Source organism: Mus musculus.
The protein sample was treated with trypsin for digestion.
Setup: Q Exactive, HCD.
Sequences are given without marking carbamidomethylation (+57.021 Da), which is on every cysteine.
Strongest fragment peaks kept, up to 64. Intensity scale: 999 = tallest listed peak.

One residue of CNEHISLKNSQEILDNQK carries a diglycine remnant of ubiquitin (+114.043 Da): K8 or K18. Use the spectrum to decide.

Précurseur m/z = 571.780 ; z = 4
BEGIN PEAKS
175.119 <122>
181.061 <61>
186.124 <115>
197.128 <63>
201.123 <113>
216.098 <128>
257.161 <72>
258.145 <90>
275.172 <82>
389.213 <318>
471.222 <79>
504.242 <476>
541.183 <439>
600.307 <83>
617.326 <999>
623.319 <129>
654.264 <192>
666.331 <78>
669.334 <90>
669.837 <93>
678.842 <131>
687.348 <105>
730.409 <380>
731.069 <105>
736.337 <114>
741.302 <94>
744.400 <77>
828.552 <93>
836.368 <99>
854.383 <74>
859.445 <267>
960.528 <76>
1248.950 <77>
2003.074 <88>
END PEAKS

Looking at y4 at 504.242, y5 at 617.326 and y6 at 730.409, the match is with K8, not with K18. The site of modification is K8; the peptide is CNEHISLK[GG]NSQEILDNQK.

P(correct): 99%
Identified fragments: IS internal (201.123) | SQ internal (216.098) | y2-H2O (257.161) | y2-NH3 (258.145) | y2 (275.172) | y3 (389.213) | LDNQ internal (471.222) | y4 (504.242) | b4 (541.183) | y5-NH3 (600.307) | y5 (617.326) | b5 (654.264) | y6 (730.409) | b6 (741.302) | b7-H2O (836.368) | b7 (854.383) | y7 (859.445)